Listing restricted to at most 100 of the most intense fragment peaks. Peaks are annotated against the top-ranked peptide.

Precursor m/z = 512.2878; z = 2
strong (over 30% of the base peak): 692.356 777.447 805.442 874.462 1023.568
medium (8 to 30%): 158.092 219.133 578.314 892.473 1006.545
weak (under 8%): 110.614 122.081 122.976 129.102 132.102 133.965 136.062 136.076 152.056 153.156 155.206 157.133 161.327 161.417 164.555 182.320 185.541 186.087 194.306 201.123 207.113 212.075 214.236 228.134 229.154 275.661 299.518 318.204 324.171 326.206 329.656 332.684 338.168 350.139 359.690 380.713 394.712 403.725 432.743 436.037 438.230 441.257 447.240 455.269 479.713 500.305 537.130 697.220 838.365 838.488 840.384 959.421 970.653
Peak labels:
ion	m/z
y1	132.102
y2	219.133
y7	838.488
y8++	455.269
b2	186.087
b4	441.257
b5	578.314
b6	692.356
b7	805.442
b8	892.473
y2-H2O	201.123
b6-NH3++	338.168
b7-NH3++	394.712
b8-H2O	874.462
b8-NH3++	438.230
a2	158.092
a7	777.447
parent	1023.568
internal NL	228.134
Interpretation: NAVRHNLSL
Probability correct: 99%
Alternative assignments: none found
Mods: none
Calculated monoisotopic mass: 1022.5621 Da
Backbone bonds with an ion: 7 of 8
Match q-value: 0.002
Precursor neutral mass: 1022.561 Da

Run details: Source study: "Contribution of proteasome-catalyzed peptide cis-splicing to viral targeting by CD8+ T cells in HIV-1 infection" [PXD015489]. The sample comes from Homo sapiens. Conditions of this sample: strain: CD4.221 HLA-C*03:03 transfectant; material: B cell line cells; treatment: HIV-1 NL4-3 infection; extract: HLA class I-bound peptides (W6/32 immunoprecipitation). No protease was added before measurement. The measurements were made on Orbitrap Fusion Lumos.